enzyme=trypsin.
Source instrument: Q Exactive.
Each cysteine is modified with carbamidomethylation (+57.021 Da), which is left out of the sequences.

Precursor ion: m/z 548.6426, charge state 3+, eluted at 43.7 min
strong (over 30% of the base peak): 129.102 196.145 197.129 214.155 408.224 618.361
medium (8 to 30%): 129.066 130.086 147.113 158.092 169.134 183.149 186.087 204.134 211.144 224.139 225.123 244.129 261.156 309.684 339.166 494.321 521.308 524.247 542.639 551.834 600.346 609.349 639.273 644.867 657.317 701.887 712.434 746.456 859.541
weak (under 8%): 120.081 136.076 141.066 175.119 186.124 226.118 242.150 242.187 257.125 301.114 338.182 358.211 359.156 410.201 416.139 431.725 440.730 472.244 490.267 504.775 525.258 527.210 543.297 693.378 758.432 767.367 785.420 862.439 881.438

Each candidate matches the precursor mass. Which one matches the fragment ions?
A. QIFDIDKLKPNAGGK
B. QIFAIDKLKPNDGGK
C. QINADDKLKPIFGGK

Which one? C, QINADDKLKPIFGGK. b and y ions with a match: 7 for A, 6 for B and 16 for C.

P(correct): 0.99
Matched peaks: y1 = 147.113, y2 = 204.134, y3 = 261.156, y4 = 408.224, y5 = 521.308, y6 = 618.361, y6++ = 309.684, y7 = 746.456, y8 = 859.541, y9++ = 494.321, y10++ = 551.834, y11++ = 609.349, y12++ = 644.867, y13++ = 701.887, y14++ = 758.432, b2 = 242.150, y1-H2O = 129.102, y1-NH3 = 130.086, y2-H2O = 186.124, y3-NH3 = 244.129, y11-H2O++ = 600.346, y13-NH3++ = 693.378, b2-H2O = 224.139, b2-NH3 = 225.123, b3-H2O = 338.182, b3-NH3 = 339.166, b4-NH3 = 410.201, b5-H2O = 524.247, b6-H2O = 639.273, b7-H2O = 767.367, b8-NH3 = 881.438, b8-H2O++ = 440.730, b9-H2O++ = 504.775, a2 = 214.155, precursor-H2O+++ = 542.639, NA-CO internal = 158.092, PI-CO internal = 183.149, NA internal = 186.087, PI internal = 211.144, KL internal = 242.187, NAD internal = 301.114, PIF internal = 358.211, DDK internal = 359.156, NADD internal = 416.139, DDKL internal = 472.244, imm(F) = 120.081